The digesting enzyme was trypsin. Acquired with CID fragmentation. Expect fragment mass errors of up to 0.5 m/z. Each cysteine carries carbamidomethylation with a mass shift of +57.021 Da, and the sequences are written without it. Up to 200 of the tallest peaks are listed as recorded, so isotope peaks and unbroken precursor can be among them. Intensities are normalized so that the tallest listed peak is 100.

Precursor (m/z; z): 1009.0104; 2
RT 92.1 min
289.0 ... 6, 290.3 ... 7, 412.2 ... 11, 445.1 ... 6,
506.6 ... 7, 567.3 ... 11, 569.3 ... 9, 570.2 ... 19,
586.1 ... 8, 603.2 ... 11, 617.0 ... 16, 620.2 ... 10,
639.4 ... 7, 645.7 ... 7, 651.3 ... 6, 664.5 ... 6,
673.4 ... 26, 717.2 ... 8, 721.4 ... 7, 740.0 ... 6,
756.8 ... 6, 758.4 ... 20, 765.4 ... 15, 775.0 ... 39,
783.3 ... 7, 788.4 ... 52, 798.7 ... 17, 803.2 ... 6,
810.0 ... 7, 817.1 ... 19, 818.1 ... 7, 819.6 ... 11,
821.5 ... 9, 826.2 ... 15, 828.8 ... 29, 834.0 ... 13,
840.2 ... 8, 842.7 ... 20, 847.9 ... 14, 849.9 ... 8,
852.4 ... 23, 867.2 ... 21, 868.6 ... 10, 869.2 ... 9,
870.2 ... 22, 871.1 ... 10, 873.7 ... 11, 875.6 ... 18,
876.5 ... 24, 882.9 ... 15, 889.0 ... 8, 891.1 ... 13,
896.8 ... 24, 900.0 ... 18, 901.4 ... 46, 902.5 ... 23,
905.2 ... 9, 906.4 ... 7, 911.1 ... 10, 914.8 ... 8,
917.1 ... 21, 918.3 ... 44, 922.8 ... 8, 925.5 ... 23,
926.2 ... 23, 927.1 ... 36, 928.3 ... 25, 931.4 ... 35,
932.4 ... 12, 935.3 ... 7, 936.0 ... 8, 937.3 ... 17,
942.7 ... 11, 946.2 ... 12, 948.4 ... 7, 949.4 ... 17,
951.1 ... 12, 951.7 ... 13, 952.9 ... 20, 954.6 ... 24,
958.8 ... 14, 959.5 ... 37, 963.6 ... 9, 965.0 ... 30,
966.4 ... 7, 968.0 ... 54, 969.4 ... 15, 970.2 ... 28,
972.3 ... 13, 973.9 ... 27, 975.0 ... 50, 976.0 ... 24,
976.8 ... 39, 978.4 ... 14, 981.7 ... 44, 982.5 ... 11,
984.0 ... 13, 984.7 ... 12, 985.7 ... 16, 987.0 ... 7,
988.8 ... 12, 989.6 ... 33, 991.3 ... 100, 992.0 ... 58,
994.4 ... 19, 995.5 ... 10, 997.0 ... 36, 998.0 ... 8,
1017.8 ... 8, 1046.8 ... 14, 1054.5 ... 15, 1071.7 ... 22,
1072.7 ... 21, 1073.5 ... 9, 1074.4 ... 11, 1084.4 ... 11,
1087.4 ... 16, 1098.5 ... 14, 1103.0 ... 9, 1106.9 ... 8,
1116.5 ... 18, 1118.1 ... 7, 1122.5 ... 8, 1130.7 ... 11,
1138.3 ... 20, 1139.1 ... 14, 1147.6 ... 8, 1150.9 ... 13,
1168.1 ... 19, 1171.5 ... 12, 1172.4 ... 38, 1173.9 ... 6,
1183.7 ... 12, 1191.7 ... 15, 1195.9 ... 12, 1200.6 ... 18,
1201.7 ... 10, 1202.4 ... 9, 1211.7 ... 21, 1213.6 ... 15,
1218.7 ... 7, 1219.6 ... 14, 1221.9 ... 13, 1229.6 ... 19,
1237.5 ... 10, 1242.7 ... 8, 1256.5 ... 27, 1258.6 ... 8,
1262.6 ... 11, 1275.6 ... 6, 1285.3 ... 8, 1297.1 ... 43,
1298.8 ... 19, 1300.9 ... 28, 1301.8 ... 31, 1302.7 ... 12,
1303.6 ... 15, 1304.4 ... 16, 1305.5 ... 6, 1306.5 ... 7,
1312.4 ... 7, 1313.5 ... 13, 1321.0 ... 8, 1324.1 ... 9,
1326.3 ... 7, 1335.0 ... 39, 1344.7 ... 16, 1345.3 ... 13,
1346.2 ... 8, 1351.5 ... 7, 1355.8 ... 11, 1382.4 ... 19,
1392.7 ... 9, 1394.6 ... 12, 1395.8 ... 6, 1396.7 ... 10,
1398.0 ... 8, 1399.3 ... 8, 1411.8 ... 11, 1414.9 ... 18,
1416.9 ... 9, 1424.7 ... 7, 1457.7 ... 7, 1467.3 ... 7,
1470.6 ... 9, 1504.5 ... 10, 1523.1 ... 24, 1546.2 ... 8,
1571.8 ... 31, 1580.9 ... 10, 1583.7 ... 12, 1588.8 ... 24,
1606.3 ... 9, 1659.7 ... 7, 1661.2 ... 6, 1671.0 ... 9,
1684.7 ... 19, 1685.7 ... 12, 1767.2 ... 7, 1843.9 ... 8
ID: EVAGDMITEAVLDQVLGEK [fairly confident, 90%]
PTMs: none; Molecular formula: C86H145N21O32S; Theoretical neutral mass: 2016.0085 Da; Share of listed intensity explained: 13%; Bonds covered: 9 of 18; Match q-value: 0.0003; Neutral mass: 2016.006 Da; Residues whose order the peaks leave open: E1-M6, A10-V11, Q14-V15, G17-K19
Annotation: 603.2 b6; 651.3 y12^2+; 673.4 y6; 788.4 y7; 901.4 y8; 902.5 y8 isotope; 1071.7 y10; 1098.5 b11-H2O; 1116.5 b11; 1200.6 y11; 1201.7 y11 isotope; 1211.7 b12-H2O; 1229.6 b12; 1301.8 y12; 1302.7 y12 isotope; 1344.7 b13; 1414.9 y13; 1571.8 b15; 1684.7 b16; 1685.7 b16 isotope